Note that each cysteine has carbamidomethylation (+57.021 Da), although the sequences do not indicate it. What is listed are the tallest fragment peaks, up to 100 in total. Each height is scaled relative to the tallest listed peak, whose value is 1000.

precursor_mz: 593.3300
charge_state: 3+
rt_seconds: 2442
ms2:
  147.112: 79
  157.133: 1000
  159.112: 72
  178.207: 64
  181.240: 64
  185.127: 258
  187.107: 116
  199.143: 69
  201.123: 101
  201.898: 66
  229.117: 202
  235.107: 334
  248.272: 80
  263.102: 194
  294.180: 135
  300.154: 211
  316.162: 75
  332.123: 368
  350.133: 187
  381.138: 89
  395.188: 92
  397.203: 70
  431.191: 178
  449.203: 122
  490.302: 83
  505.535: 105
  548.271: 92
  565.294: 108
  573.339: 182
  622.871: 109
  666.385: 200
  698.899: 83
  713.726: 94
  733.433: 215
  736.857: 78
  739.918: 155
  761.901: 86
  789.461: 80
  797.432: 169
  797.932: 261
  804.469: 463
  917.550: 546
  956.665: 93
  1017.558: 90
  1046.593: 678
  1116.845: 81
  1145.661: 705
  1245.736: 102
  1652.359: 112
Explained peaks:
147.112 y(1)+ +K
294.180 y(2)+ +F
490.302 y(4)+ +PV
733.433 y(6)+ +SR
804.469 y(7)+ +A
917.550 y(8)+ +L
1046.593 y(9)+ +E
1145.661 y(10)+ +V
573.339 y(10)++
622.871 y(11)++ +V
666.385 y(12)++ +S
739.918 y(13)++ +F
797.432 y(14)++ +D
185.127 b(2)+ +AL
300.154 b(3)+ +D
157.133 a(2)+
159.112 int SV-CO
187.107 int SV
199.143 int VV
201.123 int LD-CO
229.117 int LD
235.107 int FS
263.102 int DF
332.123 int DFS-H2O
350.133 int DFS
449.203 int DFSV
797.932 y(14)++ 13C
Suggested sequence: ALDFSVVELASRPVFK (99%)
PTMs: none | Mass error: -5.2 ppm | Share of listed intensity explained: 78% | Bond coverage: 12 of 15 | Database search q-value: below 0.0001 | Protein's organism: Flavobacterium johnsoniae

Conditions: Sample species: Flavobacterium johnsoniae UW101. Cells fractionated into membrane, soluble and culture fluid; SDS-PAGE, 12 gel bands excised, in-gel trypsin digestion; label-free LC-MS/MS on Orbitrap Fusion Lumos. Recorded for this sample: strain: UW101; material: soluble fraction; extract: SDS-PAGE gel bands, trypsin digest. Proteins were subjected to digestion with trypsin. The instrument in this experiment was Orbitrap Fusion Lumos.